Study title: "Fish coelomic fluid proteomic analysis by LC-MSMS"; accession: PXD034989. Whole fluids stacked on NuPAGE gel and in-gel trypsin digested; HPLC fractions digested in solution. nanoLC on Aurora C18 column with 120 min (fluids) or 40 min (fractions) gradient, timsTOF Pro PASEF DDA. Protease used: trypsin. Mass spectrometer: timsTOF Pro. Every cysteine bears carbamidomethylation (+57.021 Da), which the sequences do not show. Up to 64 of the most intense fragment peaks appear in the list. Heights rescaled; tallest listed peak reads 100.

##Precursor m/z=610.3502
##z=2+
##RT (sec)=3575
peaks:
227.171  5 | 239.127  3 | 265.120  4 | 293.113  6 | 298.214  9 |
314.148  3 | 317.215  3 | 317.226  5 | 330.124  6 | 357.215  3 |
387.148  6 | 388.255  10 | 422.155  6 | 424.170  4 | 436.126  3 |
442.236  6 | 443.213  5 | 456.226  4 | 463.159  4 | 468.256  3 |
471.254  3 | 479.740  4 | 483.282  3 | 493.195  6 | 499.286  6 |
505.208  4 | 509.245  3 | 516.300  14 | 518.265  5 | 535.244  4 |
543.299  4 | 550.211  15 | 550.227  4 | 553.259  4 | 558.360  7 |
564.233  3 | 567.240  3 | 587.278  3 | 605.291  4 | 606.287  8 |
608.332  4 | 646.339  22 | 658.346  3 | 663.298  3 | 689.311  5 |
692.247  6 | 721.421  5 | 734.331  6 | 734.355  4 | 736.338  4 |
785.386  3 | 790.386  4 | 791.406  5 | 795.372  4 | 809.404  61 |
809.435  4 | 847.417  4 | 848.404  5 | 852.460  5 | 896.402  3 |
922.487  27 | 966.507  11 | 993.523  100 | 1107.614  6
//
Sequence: IIALYEEAGIK (confidence 0.50) / LIALYEEAGIK (confidence 0.50)
These differ only by I and L, which have the same mass.
Fragment assignments under the best match:
m/z 227.171: b2
m/z 265.120: internal YE-CO
m/z 293.113: internal YE
m/z 298.214: b3
m/z 317.215: y3
m/z 387.148: internal EEAG
m/z 388.255: y4
m/z 422.155: internal YEE
m/z 493.195: internal YEEA
m/z 499.286: y5-H2O
m/z 646.339: y6
m/z 809.404: y7
m/z 922.487: y8
m/z 993.523: y9